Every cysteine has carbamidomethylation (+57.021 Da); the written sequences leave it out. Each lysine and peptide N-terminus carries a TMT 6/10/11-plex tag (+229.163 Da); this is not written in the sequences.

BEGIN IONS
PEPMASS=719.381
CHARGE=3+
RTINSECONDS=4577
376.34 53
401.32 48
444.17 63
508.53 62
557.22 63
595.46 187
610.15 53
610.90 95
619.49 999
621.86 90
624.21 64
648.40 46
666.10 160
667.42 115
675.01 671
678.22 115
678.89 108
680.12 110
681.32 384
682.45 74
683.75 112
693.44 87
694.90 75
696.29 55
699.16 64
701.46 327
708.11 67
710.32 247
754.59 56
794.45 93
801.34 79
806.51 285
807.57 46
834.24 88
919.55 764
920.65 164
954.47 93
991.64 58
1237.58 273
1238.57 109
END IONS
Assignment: QFSTLIPWCLPHTGNR
ID confidence: 90%
Close rivals: -
Mods: only the fixed ones
Elemental formula: C95[13C]4H151N26[15N]O25S
Calculated mass: 2155.1200 Da
Bond coverage: 7 of 15
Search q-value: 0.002
Taxon: Mus musculus
Measured neutral mass: 2155.121 Da
Order not fixed by the main ion series: Q1-T4, P7-W8, P11-N15
Fragment assignments: [(619.49, "y10++"), (681.32, "y6"), (682.45, "y6 isotope"), (693.44, "b4"), (794.45, "y7"), (806.51, "b5"), (807.57, "b5 isotope"), (919.55, "b6"), (920.65, "b6 isotope"), (954.47, "y8"), (991.64, "b15++"), (1237.58, "y10"), (1238.57, "y10 isotope")]

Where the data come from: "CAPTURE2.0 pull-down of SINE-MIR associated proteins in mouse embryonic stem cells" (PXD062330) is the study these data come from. In terms of species, the sample is from Mus musculus. Sample details: strain: embryonic stem cells; material: cells; extract: CAPTURE2.0 biotin pull-down (biotinylated dCas9 with MIR-targeting sgRNAs). Digestion was done with trypsin. MS/MS on Orbitrap Eclipse, fragmentation by CID. The fragment scans are low resolution (about ±0.5 m/z).